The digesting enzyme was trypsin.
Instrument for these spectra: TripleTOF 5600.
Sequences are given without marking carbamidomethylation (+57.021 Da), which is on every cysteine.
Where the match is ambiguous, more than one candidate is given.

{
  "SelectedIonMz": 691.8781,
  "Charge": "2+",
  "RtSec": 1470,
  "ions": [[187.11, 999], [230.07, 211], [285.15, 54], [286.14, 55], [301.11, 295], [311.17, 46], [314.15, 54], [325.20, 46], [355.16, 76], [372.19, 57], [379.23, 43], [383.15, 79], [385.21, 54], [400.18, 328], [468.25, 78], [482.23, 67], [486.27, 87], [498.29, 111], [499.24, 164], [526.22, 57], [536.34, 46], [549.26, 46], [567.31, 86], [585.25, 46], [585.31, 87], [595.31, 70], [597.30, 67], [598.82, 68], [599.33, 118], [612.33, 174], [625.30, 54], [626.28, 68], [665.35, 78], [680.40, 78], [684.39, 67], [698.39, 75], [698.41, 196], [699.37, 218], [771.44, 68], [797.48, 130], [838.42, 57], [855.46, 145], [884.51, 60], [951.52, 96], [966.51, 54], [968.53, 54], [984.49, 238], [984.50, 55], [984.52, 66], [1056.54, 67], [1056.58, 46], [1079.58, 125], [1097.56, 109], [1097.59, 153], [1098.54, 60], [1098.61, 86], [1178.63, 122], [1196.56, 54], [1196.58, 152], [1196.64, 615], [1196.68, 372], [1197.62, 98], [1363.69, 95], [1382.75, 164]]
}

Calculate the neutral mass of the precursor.
The expression (m/z − 1.00728) × 2 evaluates to 1381.742 Da.

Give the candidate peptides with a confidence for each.
DNAVVLSGVELVPA (secure, 99%)

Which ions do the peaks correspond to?
187.11 y2 +PA, 684.39 y7, 771.44 y8 +S, 884.51 y9 +L, 230.07 b2 +DN, 301.11 b3 +A, 400.18 b4 +V, 499.24 b5 +V, 612.33 b6 +L, 699.37 b7 +S, 855.46 b9 +GV, 984.50 b10 +E, 1097.59 b11 +L, 1196.64 b12 +V, 383.15 b4-NH3, 482.23 b5-NH3, 595.31 b6-NH3, 838.42 b9-NH3, 966.51 b10-H2O, 1079.58 b11-H2O, 1178.63 b12-H2O, 372.19 a4, 1382.75 p, 285.15 internal NAV, 286.14 internal GVE, 1098.61 b11 iso1

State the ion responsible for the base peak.
Identity of m/z 187.11: y2 - the last 2 residues (PA), charge 1+.

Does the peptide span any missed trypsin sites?
No missed sites.

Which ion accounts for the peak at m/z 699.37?
The signal at m/z 699.37 corresponds to b7, namely the first 7 residues (DNAVVLS), charge 1+.